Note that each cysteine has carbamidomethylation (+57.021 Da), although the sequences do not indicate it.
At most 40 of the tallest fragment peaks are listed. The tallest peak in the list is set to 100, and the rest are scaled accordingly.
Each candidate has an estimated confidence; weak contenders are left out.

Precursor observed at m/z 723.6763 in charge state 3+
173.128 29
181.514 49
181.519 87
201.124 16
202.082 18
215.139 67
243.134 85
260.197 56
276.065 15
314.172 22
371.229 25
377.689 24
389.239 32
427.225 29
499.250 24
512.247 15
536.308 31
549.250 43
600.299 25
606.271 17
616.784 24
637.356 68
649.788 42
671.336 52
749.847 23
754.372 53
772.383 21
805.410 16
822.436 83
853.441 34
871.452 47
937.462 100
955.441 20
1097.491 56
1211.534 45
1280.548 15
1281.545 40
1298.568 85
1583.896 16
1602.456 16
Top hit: LEAGQTATVSNCDGQTFEIK
Assignment confidence: high
Intensity explained: 83%; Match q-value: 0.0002; Source protein: Glycine--tRNA ligase (CHLRE_05g233800v5, A0A2K3DRT1); Taxon: Chlamydomonas reinhardtii
Ions assigned: 260.197 -> y2 | 389.239 -> y3 | 536.308 -> y4 | 637.356 -> y5 | 822.436 -> y7 | 937.462 -> y8 | 1097.491 -> y9 | 549.250 -> y9^2 | 1211.534 -> y10 | 606.271 -> y10^2 | 1298.568 -> y11 | 649.788 -> y11^2 | 749.847 -> y13^2 | 243.134 -> b2 | 314.172 -> b3 | 499.250 -> b5 | 600.299 -> b6 | 671.336 -> b7 | 772.383 -> b8 | 871.452 -> b9 | 371.229 -> y3-H2O | 805.410 -> y7-NH3 | 1280.548 -> y11-H2O | 1281.545 -> y11-NH3 | 955.441 -> y18-NH3^2 | 754.372 -> b8-H2O | 853.441 -> b9-H2O | 215.139 -> a2 | 173.128 -> int(TV-CO) | 201.124 -> int(TV) | 202.082 -> int(SN) | 276.065 -> int(CD)

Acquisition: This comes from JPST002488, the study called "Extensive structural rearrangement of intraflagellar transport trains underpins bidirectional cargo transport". Material from Chlamydomonas reinhardtii was analysed. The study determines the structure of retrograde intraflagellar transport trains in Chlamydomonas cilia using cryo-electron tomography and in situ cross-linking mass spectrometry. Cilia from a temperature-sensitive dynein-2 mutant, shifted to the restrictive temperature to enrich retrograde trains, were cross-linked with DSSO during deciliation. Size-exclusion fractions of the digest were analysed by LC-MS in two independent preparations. Sample conditions: strain: CC-4422 (dhc1b-3, mt+); genotype: dhc1b-3 temperature-sensitive dynein-2 heavy chain mutant; material: cilia; treatment: 34 °C for 10 hours, in situ DSSO cross-linking; medium: Tris-acetate-phosphate (TAP); extract: DSSO cross-linked peptides, size exclusion chromatography fraction; fraction: SEC C4. Proteins were subjected to digestion with trypsin. Measured on Orbitrap Eclipse.